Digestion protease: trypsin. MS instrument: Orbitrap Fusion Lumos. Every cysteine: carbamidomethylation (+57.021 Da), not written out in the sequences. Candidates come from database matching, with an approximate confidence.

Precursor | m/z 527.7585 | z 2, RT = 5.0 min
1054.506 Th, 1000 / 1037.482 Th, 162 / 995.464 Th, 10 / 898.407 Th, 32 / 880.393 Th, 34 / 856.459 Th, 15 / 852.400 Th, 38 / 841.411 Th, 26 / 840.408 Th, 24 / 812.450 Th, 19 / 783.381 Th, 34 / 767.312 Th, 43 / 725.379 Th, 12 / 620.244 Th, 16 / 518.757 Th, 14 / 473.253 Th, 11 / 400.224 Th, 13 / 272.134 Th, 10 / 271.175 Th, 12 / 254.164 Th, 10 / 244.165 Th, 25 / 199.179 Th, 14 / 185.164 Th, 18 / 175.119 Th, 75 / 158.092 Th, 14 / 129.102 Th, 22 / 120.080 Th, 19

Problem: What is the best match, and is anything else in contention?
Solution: RDCSTFLR
Assignment confidence: 99%

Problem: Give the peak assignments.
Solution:
175.119	y1
783.381	y6
898.407	y7
272.134	b2
620.244	b5
767.312	b6
880.393	b7
158.092	y1-NH3
271.175	y2-NH3
852.400	a7
518.757	parent-H2O++
1054.506	parent
120.080	imm F

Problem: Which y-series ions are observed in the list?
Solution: y1, y6 and y7.

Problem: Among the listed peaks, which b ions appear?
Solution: b2, b5, b6 and b7.